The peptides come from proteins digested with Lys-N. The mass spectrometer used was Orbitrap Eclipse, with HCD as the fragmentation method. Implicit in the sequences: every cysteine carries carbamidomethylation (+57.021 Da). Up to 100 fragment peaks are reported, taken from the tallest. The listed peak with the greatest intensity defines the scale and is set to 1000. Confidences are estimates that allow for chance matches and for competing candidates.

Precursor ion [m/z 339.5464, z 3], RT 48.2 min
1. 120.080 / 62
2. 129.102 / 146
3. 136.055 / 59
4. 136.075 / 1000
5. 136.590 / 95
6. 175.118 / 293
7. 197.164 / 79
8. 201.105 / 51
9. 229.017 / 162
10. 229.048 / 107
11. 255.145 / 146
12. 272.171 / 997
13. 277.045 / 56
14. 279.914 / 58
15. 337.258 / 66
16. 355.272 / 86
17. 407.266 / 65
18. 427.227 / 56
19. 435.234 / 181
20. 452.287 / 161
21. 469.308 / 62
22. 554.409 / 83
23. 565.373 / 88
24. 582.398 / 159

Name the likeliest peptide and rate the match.
KLLNLYPR, 99%

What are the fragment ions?
- 136.075: Y immonium
- 136.590: y2++
- 175.118: y1+
- 255.145: y2-NH3+
- 272.171: y2+
- 337.258: b3-H2O+
- 355.272: b3+
- 435.234: y3+
- 452.287: b4-NH3+
- 469.308: b4+
- 565.373: b5-NH3+
- 582.398: b5+

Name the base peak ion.
The identity of the m/z 136.075 peak is Y immonium: the immonium ion of tyrosine.